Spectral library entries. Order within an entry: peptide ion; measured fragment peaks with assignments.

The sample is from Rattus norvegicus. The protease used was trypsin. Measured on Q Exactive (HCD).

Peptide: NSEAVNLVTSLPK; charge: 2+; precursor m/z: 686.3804
[244.165, 999] y2;[202.083, 937] b2;[871.524, 798] y8;[147.113, 560] y1;[1041.633, 525] y10
[173.129, 502] VT-CO internal;[331.124, 471] b3;[441.209, 466];[970.594, 449] y9;[540.279, 424]
[402.162, 380] b4;[644.396, 375] y6;[174.087, 340] a2;[157.134, 319];[175.119, 309]
[545.329, 302] y5;[201.123, 300] VT internal;[1026.494, 288];[661.253, 258];[313.114, 232] b3-H2O
[384.151, 231] b4-H2O;[1170.661, 222] y11;[288.120, 215] SEA internal;[157.061, 214];[314.099, 208] b3-NH3
[757.483, 205] y7;[228.135, 201] NL internal;[668.368, 199];[185.056, 189] b2-NH3;[1173.512, 183]
[185.129, 177];[385.136, 175] b4-NH3;[207.113, 169];[155.081, 166];[330.177, 166]
[215.139, 164];[184.071, 162] b2-H2O;[235.107, 161];[707.371, 158];[201.088, 157] EA internal
[187.144, 156];[159.113, 148];[199.180, 148];[374.239, 144];[327.204, 140] VNL internal
[444.282, 136] y4;[357.250, 135] y3;[593.797, 131];[512.285, 128];[1267.695, 128]
[826.405, 127];[171.149, 126];[298.117, 126];[217.082, 126] SE internal;[424.180, 125]
[711.334, 123] b7-NH3;[171.112, 123] AV internal;[589.330, 123];[1109.523, 123];[285.157, 121] AVN internal
[300.808, 121];[969.477, 118];[226.156, 117] y2-H2O;[939.482, 111];[242.113, 107]
[728.353, 107] b7;[313.151, 106];[669.361, 105];[558.285, 105];[219.150, 105]
[865.441, 103];[169.133, 103];[141.102, 102];[214.117, 102] VN internal;[143.117, 99] AV-CO internal
[296.087, 97];[213.160, 96] LV internal;[847.439, 96];[185.165, 96] LV-CO internal;[501.225, 95] b5
[200.104, 94];[522.266, 94];[197.129, 92];[262.140, 92];[355.162, 91]
[854.471, 89];[987.499, 87];[508.272, 85];[718.406, 85];[173.092, 85] EA-CO internal
[183.150, 83];[702.372, 83];[911.975, 83];[155.118, 83];[284.124, 83]
[406.169, 83];[246.181, 81];[199.107, 80];[288.203, 80];[355.116, 79]
Confidence in the match: confident, 99%